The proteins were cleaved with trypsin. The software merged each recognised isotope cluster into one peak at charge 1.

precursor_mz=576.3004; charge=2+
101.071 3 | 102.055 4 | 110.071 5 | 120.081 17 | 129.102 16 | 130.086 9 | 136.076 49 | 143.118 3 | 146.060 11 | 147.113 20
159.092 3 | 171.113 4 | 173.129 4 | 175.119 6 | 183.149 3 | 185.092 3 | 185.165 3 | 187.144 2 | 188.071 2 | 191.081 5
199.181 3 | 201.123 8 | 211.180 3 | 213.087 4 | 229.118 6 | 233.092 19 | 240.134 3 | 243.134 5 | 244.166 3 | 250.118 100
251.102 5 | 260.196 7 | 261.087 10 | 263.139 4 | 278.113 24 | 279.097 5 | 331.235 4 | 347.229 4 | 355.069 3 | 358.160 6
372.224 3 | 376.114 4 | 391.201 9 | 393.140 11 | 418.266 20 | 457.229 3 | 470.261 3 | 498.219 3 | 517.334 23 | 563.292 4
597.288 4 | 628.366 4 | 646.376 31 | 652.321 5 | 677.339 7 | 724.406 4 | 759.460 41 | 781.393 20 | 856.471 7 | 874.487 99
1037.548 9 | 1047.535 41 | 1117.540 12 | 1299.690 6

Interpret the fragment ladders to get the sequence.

In neutral form, the 2+ precursor at m/z 576.3004 has a mass of 1150.586 Da.

For the y series, read from the C-terminus and start from water plus a proton (19.018):
y1 147.113: +128.095 = K
y2 260.196: +113.083 = L/I
y3 331.235: +71.039 = A
y4 418.266: +87.031 = S
y5 517.334: +99.068 = V
y6 646.376: +129.042 = E
y7 759.460: +113.084 = L/I
y8 874.487: +115.027 = D
y9 1037.548: +163.061 = Y
From the last y ion to the whole peptide (MH+): 114.05 = N

b ladder, read from the N-terminal end, beginning with a proton (1.007):
b2 278.113: +277.106 = possibly N + Y (order not shown)
b3 393.140: +115.027 = D

The peptide comes out as NYDLEVSALK, calculated mass 1150.587 Da. The ladders do not distinguish L from I.

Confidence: 0.99
Fragment assignments: 250.118 [a2], 874.487 [y8], 136.076 [immonium Y], 759.460 [y7], 646.376 [y6], 278.113 [b2], 517.334 [y5], 418.266 [y4], 147.113 [y1], 129.102 [y1-H2O], 393.140 [b3], 261.087 [b2-NH3], 1037.548 [y9], 130.086 [y1-NH3], 201.123 [int DL-CO], 260.196 [y2], 856.471 [y8-H2O], 358.160 [int DLE], 229.118 [int DL], 279.097 [int YD], 243.134 [int LE], 251.102 [int YD-CO], 102.055 [immonium E], 628.366 [y6-H2O], 331.235 [y3], 376.114 [b3-NH3], 457.229 [int DLEV]